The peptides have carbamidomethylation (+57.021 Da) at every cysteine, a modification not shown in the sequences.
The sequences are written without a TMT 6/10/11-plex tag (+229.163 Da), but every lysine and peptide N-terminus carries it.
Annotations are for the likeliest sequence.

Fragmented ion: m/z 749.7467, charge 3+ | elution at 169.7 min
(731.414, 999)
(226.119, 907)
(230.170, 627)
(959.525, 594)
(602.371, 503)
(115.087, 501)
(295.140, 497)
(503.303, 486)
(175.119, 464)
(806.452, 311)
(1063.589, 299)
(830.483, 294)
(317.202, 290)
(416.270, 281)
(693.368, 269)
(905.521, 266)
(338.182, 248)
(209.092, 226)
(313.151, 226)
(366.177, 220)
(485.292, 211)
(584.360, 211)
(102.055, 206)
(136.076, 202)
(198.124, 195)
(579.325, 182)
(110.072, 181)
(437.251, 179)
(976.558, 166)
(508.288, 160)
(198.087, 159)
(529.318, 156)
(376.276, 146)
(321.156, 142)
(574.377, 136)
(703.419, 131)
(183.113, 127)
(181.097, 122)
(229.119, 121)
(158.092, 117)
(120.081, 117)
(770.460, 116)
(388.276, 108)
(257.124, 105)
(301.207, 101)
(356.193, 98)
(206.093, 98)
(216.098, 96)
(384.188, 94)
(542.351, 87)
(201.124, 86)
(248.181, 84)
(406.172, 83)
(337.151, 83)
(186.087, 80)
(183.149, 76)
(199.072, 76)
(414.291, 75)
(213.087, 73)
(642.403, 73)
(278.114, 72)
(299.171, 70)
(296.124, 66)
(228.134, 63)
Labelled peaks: 175.119 = y1 +R, 338.182 = y2 +Y, 437.251 = y3 +V, 508.288 = y4 +A, 579.325 = y5 +A, 693.368 = y6 +N, 806.452 = y7 +I, 905.521 = y8 +V, 976.558 = y9 +A, 1063.589 = y10 +S, 317.202 = b1 +S, 416.270 = b2 +V, 503.303 = b3 +S, 602.371 = b4 +V, 731.414 = b5 +E, 830.483 = b6 +V, 959.525 = b7 +E, 158.092 = y1-NH3, 321.156 = y2-NH3, 485.292 = b3-H2O, 584.360 = b4-H2O, 388.276 = a2, 574.377 = a4, 703.419 = a5, 186.087 = internal NA, 198.087 = internal QS-H2O, 198.124 = internal PQ-CO, 201.124 = internal VE-CO, 216.098 = internal QS, 226.119 = internal PQ, 228.134 = internal IN, 229.119 = internal VE, 257.124 = internal NAA, 295.140 = internal PQS-H2O, 299.171 = internal INA, 313.151 = internal PQS, 356.193 = internal NAAV, 384.188 = internal PQSA, 102.055 = imm. E, 136.076 = imm. Y, 230.170 = intact tag
Interpretation: SVSVEVEPQSAVINAAVYR (99%)
Mods: only the fixed ones
Elemental formula: C96[13C]4H164N25[15N]O32
Mass error: +3.3 ppm
Explained intensity: 79%
Backbone bonds with an ion: 17 of 18
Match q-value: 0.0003
Order not fixed by the main ion series: P8-Q9

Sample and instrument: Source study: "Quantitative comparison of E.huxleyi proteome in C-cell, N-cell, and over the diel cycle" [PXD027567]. The material is from Emiliania huxleyi. Proteolysis was carried out with trypsin. The measurements used Q Exactive HF as the mass spectrometer and HCD for fragmentation.